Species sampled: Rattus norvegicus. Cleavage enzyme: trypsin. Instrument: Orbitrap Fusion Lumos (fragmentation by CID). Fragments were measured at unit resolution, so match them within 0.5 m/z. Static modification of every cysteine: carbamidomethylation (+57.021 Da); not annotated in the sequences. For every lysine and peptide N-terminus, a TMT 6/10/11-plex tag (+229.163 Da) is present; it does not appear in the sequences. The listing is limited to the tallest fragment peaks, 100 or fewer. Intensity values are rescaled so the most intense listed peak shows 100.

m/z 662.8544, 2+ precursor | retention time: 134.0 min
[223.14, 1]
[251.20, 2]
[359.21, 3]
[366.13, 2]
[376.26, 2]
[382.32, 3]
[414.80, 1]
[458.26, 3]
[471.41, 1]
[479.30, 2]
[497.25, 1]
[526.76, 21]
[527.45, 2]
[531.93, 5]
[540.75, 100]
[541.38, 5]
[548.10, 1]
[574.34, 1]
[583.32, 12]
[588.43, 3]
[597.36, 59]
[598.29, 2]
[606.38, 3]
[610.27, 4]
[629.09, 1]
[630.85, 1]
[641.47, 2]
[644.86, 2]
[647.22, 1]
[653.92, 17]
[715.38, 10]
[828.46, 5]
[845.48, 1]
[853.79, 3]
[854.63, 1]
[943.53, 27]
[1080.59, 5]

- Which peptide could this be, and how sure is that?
  1) NQQDLDHIL (99%)

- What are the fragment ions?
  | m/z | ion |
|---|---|
| 540.75 | b7^2+ |
| 597.36 | b8^2+ |
| 943.53 | b6 |
| 653.92 | p-H2O^2+ |
| 583.32 | b3-NH3 |
| 715.38 | b4 |
| 531.93 | b7-H2O^2+ |
| 1080.59 | b7 |
| 828.46 | b5 |
| 610.27 | y5 |
| 588.43 | b8-H2O^2+ |
| 382.32 | y3 |